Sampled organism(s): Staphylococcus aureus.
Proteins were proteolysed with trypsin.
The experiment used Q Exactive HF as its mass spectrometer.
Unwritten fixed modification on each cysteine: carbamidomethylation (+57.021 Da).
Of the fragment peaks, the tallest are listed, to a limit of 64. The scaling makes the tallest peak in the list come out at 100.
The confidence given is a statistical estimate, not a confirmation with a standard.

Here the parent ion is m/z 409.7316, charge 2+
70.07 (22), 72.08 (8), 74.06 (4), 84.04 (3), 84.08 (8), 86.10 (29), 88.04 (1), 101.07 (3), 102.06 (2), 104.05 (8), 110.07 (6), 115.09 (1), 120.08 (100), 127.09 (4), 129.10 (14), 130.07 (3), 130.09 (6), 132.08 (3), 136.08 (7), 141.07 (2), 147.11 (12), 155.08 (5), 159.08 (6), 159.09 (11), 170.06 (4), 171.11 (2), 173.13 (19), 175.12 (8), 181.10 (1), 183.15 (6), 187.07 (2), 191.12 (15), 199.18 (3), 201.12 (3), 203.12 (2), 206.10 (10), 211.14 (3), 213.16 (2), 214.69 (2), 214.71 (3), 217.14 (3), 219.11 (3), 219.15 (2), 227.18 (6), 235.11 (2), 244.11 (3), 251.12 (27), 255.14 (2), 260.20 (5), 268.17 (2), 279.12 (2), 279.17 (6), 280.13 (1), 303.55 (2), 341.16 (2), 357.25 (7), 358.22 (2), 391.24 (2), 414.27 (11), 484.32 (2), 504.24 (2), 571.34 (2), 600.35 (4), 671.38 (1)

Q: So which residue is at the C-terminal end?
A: Lysine (K)

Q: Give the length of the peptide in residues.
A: 7 amino acid residues.

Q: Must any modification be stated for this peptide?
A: No reportable modification.

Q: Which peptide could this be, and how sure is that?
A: FAWGPLK (99%)

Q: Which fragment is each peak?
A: {"imm. P": 70.07, "imm. K-NH3": 84.08, "imm. L/I": 86.10, "imm. F": 120.08, "int(GP-CO)": 127.09, "y1-H2O": 129.10, "y1-NH3": 130.09, "y1": 147.11, "int(GP)": 155.08, "imm. W": 159.09, "int(PL-CO)": 183.15, "a2": 191.12, "int(PL)": 211.14, "b2": 219.11, "int(WG)": 244.11, "y2": 260.20, "int(GPL)": 268.17, "int(WGP)": 341.16, "y3": 357.25, "y4": 414.27, "y5": 600.35, "y6": 671.38}